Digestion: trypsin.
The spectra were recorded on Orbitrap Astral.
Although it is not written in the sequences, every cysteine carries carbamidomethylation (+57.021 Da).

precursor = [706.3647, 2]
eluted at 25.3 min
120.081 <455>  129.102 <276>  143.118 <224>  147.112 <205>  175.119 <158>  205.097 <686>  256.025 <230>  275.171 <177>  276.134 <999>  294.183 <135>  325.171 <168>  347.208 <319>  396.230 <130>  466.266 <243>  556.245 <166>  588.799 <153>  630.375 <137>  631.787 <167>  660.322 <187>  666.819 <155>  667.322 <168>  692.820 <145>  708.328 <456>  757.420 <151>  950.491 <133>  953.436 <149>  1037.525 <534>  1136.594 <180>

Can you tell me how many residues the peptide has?
A total of 13 residues.

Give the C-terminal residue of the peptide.
K (lysine).

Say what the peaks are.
{"b3": 276.134, "b2": 205.097, "y9": 1037.525, "imm F": 120.081, "y1-18": 129.102, "y4": 466.266, "y1": 147.112, "y10": 1136.594, "y2": 294.183, "y8": 950.491}

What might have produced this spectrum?
FGAVSDQLQATFK
Certainty: firm

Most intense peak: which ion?
The peak at m/z 276.134 is the ion b3, which here means the first 3 residues (FGA), charge 1+.

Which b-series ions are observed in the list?
b2 and b3.

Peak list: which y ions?
y1, y2, y4, y8, y9 and y10.